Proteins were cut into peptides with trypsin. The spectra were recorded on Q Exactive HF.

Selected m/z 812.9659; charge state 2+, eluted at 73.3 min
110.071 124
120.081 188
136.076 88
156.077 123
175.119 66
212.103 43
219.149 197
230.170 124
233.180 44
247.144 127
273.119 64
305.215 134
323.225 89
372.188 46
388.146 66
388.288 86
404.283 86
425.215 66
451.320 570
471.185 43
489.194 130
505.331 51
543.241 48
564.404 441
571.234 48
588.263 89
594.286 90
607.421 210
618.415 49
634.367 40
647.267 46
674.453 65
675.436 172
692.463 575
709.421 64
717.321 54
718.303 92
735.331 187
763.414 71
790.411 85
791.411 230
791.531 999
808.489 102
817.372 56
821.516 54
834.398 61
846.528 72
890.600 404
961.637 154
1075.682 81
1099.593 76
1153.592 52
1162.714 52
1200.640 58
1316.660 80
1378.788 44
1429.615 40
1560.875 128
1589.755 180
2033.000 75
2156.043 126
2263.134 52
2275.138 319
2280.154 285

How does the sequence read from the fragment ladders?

Taking the precursor at m/z 812.9659 with its charge of 2+, we get a neutral mass of 1623.917 Da.

y series, reading in from the C-terminus, initial value water plus a proton (19.018):
y1 451.320: +432.302 = K(+304.21)
y2 564.404: +113.084 = L/I
y3 692.463: +128.059 = Q
y4 791.531: +99.068 = V
y5 890.600: +99.069 = V
y6 961.637: +71.037 = A
y7 1075.682: +114.045 = N
y8 1162.714: +87.032 = S
y10 1378.788: +216.074 = a gap (could be D + T, or E + S, in either order)
What is left from the last y ion to MH+: 246.14 = a gap (could be F + V, in either order)

Here is the b series, read from the N-terminus and starting from a proton (1.007):
b2 247.144: +246.137 = a gap (could be F + V, in either order)
b ion 735.331: +488.187 = a gap, left open
b ion 834.398: +99.067 = V

From these steps alone: [gap 246.137][gap 216.074]SNAVVQLK[TMTpro]. Each L may be isoleucine.

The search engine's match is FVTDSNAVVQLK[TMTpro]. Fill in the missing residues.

FV weighs 246.137, for the gap of 246.137.
TD weighs 216.075, for the gap of 216.074.
Calculated mass 1623.916 Da; observed 1623.917 Da.

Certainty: almost certain, 99%
Peak labels: 451.320 y1; 564.404 y2; 692.463 y3; 791.531 y4; 890.600 y5; 961.637 y6; 1075.682 y7; 1162.714 y8; 1378.788 y10; 247.144 b2; 735.331 b7; 834.398 b8; 674.453 y3-H2O; 675.436 y3-NH3; 647.267 b6-NH3; 717.321 b7-H2O; 718.303 b7-NH3; 817.372 b8-NH3; 219.149 a2; 273.119 int(SNA); 372.188 int(SNAV); 388.146 int(DSNA); 120.081 imm. F; 305.215 intact tag